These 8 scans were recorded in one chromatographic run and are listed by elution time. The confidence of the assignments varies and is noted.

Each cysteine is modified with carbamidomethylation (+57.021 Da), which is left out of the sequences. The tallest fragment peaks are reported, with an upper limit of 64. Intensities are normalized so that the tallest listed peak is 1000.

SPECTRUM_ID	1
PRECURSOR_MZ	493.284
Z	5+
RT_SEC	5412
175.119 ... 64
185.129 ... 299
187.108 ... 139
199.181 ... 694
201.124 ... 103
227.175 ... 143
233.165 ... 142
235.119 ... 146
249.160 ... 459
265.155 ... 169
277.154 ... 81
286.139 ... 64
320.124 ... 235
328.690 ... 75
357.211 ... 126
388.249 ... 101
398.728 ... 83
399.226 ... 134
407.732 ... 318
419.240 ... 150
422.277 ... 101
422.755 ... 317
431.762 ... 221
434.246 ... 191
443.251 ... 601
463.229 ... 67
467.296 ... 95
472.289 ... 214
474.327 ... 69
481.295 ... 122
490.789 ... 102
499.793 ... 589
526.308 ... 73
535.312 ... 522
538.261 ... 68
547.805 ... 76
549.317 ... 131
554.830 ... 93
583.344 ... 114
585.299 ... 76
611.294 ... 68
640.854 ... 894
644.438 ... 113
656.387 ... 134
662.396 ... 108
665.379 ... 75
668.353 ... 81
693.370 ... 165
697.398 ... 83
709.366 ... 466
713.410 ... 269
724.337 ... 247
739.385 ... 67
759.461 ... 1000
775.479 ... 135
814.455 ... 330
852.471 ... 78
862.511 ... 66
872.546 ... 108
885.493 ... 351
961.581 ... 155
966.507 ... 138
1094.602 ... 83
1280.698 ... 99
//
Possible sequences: {"SVKPHILSVFGDIALATGPHFKK": "almost certain, 99%"}
Matched intensity: 66% | Taxon: Nematostella vectensis
Assignments: y3 422.277, y5 656.387, y6 713.410, y6^2+ 357.211, y7 814.455, y7^2+ 407.732, y8 885.493, y8^2+ 443.251, y9^2+ 499.793, y10^2+ 535.312, b2 187.108, b5 549.317, b6 662.396, b7 775.479, b7^2+ 388.249, b8 862.511, b8^2+ 431.762, b9 961.581, b9^2+ 481.295, b10^2+ 554.830, b11^2+ 583.344, b12 1280.698, b12^2+ 640.854, b13^2+ 697.398, b21^2+ 1094.602, y7-H2O^2+ 398.728, y8-H2O^2+ 434.246, y9-H2O^2+ 490.789, y10-H2O^2+ 526.308, b8-H2O^2+ 422.755, b9-H2O^2+ 472.289, IA internal 185.129, IL-CO internal 199.181, LS internal 201.124, IL internal 227.175, PH internal 235.119, GDI internal 286.139, FGD internal 320.124

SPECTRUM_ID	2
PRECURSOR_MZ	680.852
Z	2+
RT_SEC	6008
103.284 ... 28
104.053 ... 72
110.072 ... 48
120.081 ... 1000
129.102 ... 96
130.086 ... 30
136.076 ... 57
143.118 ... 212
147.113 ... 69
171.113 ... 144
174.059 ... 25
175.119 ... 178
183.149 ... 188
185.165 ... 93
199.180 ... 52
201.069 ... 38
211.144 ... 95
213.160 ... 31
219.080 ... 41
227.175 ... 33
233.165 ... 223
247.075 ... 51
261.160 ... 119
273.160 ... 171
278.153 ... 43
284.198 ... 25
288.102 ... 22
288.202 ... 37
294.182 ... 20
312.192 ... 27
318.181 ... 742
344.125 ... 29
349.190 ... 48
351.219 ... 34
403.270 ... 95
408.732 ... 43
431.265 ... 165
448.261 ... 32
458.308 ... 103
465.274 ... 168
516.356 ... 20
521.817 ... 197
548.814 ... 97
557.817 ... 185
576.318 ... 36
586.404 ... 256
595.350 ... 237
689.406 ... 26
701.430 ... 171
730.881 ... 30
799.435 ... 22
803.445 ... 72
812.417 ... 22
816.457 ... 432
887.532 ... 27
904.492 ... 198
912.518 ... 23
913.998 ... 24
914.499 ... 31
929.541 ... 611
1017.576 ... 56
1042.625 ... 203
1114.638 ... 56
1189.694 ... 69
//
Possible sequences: {"MDPLTNLQVAMK": "highly likely, 90%"}
Matched intensity: 16% | Taxon: Nematostella vectensis
Assignments: y1 147.113, y2 278.153, y3 349.190, y4 448.261, y5 576.318, y6 689.406, y7 803.445, y8 904.492, y9 1017.576, y10 1114.638, y10^2+ 557.817, b2 247.075, b3 344.125, y1-H2O 129.102, y1-NH3 130.086, y10-H2O^2+ 548.814, a2 219.080, immonium M 104.053
Another precursor seems to contribute: GLFIIDDKGILR, charge 2, m/z 680.40; its peaks: b2 171.113, y1 175.119, y2 288.202, b3 318.181, b4 431.265, y4 458.308, y5 586.404, y6 701.430, y7 816.457, y8 929.541, y9 1042.625, y10 1189.694

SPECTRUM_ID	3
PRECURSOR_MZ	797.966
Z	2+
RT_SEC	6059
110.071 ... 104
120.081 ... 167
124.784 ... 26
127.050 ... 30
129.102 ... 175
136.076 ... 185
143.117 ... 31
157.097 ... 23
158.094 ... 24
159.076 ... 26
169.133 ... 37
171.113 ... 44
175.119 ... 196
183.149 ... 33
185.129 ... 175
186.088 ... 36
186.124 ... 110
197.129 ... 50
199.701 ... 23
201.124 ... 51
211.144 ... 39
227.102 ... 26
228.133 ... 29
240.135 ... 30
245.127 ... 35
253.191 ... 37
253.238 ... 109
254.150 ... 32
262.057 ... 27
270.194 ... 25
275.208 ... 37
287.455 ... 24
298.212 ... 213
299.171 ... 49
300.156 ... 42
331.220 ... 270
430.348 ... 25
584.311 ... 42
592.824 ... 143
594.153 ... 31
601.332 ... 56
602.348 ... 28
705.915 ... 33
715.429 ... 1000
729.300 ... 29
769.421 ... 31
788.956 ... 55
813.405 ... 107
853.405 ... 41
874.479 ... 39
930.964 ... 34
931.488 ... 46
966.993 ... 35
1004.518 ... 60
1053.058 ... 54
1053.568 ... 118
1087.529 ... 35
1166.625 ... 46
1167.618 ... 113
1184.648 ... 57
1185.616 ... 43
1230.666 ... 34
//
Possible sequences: {"IALLPLLQAESDRR": "highly likely, 90%"}
Matched intensity: 28% | Taxon: Nematostella vectensis
Assignments: y1 175.119, y2 331.220, y10 1184.648, y10^2+ 592.824, y12^2+ 705.915, b2 185.129, b3 298.212, y1-NH3 158.094, y10-H2O 1166.625, y10-NH3 1167.618, y10-NH3^2+ 584.311, prec-H2O^2+ 788.956

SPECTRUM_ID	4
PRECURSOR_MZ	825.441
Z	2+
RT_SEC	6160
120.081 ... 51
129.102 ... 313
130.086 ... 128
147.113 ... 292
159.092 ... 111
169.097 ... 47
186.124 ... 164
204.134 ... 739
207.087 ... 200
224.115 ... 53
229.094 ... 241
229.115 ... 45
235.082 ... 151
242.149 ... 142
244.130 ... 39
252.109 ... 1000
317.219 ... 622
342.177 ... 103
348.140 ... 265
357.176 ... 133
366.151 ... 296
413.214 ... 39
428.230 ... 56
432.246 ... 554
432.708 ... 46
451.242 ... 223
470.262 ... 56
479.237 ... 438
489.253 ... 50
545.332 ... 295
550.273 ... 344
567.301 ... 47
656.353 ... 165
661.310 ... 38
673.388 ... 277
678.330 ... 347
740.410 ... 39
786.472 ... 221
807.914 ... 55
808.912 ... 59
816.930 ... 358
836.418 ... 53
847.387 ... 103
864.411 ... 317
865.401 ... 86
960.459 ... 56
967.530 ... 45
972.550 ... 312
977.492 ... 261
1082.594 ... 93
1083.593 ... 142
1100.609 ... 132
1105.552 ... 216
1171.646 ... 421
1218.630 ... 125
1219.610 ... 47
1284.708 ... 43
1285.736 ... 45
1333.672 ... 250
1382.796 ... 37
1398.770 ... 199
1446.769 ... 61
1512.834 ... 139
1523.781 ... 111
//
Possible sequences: {"HNNIAQWLQIDLGK": "almost certain, 99%"}
Matched intensity: 91%
Assignments: y1 147.113, y2 204.134, y3 317.219, y4 432.246, y5 545.332, y6 673.388, y7 786.472, y8 972.550, y9 1100.609, y10 1171.646, y12 1398.770, y13 1512.834, b2 252.109, b3 366.151, b4 479.237, b5 550.273, b6 678.330, b7 864.411, b7^2+ 432.708, b8 977.492, b8^2+ 489.253, b9 1105.552, b10 1218.630, b11 1333.672, y1-H2O 129.102, y1-NH3 130.086, y2-H2O 186.124, y6-NH3 656.353, y9-H2O 1082.594, y9-NH3 1083.593, b2-NH3 235.082, b3-H2O 348.140, b6-NH3 661.310, b7-NH3 847.387, b8-NH3 960.459, a2 224.115, a4 451.242, a7 836.418, prec-NH3^2+ 816.930, NN internal 229.094, LQ internal 242.149, NNI internal 342.177, QID internal 357.176, NNIA internal 413.214, QWL internal 428.230, LQID internal 470.262, immonium W 159.092

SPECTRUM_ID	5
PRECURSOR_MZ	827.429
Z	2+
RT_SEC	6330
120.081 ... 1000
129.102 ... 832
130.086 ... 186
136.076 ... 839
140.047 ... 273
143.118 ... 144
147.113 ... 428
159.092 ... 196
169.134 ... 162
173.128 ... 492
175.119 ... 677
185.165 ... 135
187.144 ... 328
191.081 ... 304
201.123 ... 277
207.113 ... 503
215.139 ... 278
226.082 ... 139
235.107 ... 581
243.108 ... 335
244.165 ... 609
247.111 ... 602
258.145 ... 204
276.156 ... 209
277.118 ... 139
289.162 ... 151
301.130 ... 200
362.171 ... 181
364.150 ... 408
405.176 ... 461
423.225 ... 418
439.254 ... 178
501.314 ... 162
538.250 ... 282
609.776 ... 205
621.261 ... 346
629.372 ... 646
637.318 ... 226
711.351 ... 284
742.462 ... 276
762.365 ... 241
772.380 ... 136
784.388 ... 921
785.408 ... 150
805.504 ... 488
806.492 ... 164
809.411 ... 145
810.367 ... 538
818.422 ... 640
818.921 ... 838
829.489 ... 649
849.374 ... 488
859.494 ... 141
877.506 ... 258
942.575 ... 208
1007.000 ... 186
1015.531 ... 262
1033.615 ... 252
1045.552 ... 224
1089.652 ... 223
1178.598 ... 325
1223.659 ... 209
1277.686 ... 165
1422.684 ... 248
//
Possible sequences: {"YGREDLDVLGLTFR": "highly likely, 90%"}
Matched intensity: 26% | Taxon: Nematostella vectensis
Assignments: y1 175.119, y7 805.504, y9 1033.615, y11 1277.686, b5 621.261, b7 849.374, prec-H2O^2+ 818.422, prec-NH3^2+ 818.921, immonium F 120.081, immonium Y 136.076

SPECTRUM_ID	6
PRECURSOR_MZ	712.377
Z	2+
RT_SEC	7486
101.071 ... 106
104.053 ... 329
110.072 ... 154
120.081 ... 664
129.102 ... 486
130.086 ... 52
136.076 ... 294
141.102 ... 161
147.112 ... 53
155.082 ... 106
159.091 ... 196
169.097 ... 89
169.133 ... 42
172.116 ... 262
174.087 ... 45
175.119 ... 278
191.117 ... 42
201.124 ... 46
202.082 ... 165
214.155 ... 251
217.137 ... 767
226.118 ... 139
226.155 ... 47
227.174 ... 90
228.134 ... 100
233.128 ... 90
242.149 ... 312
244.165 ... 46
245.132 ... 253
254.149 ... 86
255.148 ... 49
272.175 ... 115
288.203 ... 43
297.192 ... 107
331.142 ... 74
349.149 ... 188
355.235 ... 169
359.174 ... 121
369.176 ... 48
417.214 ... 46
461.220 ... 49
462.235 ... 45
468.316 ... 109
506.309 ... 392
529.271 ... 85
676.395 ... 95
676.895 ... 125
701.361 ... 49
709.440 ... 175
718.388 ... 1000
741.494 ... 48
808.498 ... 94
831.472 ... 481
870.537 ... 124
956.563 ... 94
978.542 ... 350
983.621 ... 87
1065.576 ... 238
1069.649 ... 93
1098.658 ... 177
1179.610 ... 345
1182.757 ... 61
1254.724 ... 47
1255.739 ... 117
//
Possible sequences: {"MLNSFLPDAFLR": "almost certain, 99%"}
Matched intensity: 53% | Taxon: Nematostella vectensis
Assignments: y1 175.119, y2 288.203, y4 506.309, y6 718.388, y7 831.472, y8 978.542, y9 1065.576, y10 1179.610, b2 245.132, b3 359.174, y6-NH3 701.361, a2 217.137, NS-CO internal 174.087, NS internal 202.082, LN internal 228.134, NSF-H2O internal 331.142, NSF internal 349.149, LNSF internal 462.235, immonium M 104.053, immonium F 120.081
Another precursor seems to contribute: APGVDLENILILR, charge 2, m/z 711.92; its peaks: b2 169.097, b3 226.118, y6 741.494, y7 870.537, y8 983.621, y9 1098.658

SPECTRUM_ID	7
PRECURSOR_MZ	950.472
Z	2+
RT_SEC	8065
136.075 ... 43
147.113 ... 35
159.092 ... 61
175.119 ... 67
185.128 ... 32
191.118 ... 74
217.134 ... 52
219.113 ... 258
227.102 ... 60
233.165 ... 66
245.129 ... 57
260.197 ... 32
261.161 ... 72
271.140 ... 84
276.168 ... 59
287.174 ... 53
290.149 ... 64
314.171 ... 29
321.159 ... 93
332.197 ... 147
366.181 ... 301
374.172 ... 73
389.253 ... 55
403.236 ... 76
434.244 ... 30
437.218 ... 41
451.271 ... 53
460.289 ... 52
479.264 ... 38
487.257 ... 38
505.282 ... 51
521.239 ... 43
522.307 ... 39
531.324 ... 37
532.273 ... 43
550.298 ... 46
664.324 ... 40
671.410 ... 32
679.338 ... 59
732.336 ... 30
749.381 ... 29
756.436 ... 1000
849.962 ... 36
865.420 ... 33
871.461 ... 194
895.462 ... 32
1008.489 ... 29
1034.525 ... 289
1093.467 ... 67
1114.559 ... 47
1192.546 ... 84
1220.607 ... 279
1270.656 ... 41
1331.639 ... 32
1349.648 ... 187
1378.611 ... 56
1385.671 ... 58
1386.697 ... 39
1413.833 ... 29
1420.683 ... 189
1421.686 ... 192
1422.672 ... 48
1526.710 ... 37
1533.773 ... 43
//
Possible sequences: {"FAFLAEWYDPQAALTR selected as M+1": "highly likely, 90%"}
Matched intensity: 74%
Assignments: y1 175.119, y2 276.168, y3 389.253, y4 460.289, y5 531.324, y7 756.436, y8 871.461, y9 1034.525, y10 1220.607, y11 1349.648, y12 1420.683, y13 1533.773, b2 219.113, b3 366.181, b4 479.264, b5 550.298, b6 679.338, b7 865.420, y11-H2O 1331.639, a2 191.118, a4 451.271, a5 522.307, LA internal 185.128, FL-CO internal 233.165, FL internal 261.161, QAA internal 271.140, LAE internal 314.171, AFL internal 332.197, AFLA internal 403.236, immonium Y 136.075, immonium W 159.092, y12 M+1 1421.686

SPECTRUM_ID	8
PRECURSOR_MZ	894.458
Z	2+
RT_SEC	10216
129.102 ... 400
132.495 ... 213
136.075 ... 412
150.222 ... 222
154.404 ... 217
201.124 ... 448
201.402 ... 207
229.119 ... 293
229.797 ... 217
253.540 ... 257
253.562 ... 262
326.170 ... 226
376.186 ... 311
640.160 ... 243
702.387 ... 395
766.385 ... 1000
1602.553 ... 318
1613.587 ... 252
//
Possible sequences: {"DLFYALWIPDLFM[Oxidation]K": "about even, 60%"}
Assignments: y6 766.385, b2 229.119, b3 376.186, y1-H2O 129.102, y6-CH4SO 702.387, a2 201.124, IPD internal 326.170, immonium Y 136.075

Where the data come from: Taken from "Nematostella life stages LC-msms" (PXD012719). The origin of the sample is Nematostella vectensis. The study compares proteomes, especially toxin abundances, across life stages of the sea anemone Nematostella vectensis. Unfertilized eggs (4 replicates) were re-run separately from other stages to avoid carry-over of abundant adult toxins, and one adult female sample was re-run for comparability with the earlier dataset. The sample was digested using trypsin. The peptide ions were fragmented by HCD; the mass spectrometer was Q Exactive.